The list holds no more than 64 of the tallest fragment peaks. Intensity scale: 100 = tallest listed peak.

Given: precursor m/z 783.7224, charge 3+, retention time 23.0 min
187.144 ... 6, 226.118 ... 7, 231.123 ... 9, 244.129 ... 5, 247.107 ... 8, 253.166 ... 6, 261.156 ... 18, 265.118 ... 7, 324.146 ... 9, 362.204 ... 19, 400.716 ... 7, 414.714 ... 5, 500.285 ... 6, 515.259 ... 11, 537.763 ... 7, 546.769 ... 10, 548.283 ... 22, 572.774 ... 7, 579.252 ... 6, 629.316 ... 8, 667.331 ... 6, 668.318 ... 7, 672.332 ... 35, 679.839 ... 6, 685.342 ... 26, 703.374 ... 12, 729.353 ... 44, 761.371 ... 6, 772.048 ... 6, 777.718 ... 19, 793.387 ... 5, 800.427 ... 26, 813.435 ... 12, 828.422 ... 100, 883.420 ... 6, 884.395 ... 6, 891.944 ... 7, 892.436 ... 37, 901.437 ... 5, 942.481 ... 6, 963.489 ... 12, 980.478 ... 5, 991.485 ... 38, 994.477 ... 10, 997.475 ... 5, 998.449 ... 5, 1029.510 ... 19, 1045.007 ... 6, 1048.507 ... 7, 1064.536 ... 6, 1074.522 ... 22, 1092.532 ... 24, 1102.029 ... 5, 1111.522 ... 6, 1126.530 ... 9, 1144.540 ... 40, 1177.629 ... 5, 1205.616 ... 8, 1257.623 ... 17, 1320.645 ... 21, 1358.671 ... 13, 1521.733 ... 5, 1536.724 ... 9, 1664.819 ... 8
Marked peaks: [(261.156, "y2"), (362.204, "y3"), (548.283, "y4"), (685.342, "y5"), (813.435, "y6"), (942.481, "y7"), (1029.510, "y8"), (515.259, "y8 2+"), (1144.540, "y9"), (572.774, "y9 2+"), (1257.623, "y10"), (629.316, "y10 2+"), (1358.671, "y11"), (679.839, "y11 2+"), (1521.733, "y12"), (761.371, "y12 2+"), (500.285, "b4"), (672.332, "b6"), (729.353, "b7"), (828.422, "b8"), (414.714, "b8 2+"), (991.485, "b9"), (1092.532, "b10"), (546.769, "b10 2+"), (1205.616, "b11"), (1320.645, "b12"), (1536.724, "b14"), (1664.819, "b15"), (901.437, "b16 2+"), (994.477, "b17 2+"), (1045.007, "b18 2+"), (1102.029, "b19 2+"), (244.129, "y2-NH3"), (667.331, "y5-H2O"), (668.318, "y5-NH3"), (1126.530, "y9-H2O"), (253.166, "b2-NH3"), (1074.522, "b10-H2O"), (537.763, "b10-H2O 2+"), (892.436, "b16-H2O 2+"), (800.427, "a8"), (963.489, "a9"), (1064.536, "a10"), (1177.629, "a11"), (777.718, "precursor-H2O 3+"), (247.107, "int YT-H2O"), (265.118, "int YT"), (324.146, "int HW")]
Candidates, best first: {"LRTEGDGVYTLN[+0.9840]SEKHWTNK": "99%"}
Bonds covered: 15 of 19; Precursor neutral mass: 2348.145 Da

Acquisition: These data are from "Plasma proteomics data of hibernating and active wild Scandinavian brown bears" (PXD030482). Organism(s): Ursus arctos arctos. Plasma proteomics of wild subadult Scandinavian brown bears sampled during hibernation (winter) and in the active state (summer). Paired winter and summer samples from the same bears allow identification of proteins linked to hibernation physiology. The peptides result from digestion with trypsin. MS2 spectra: HCD, acquired on Q Exactive HF.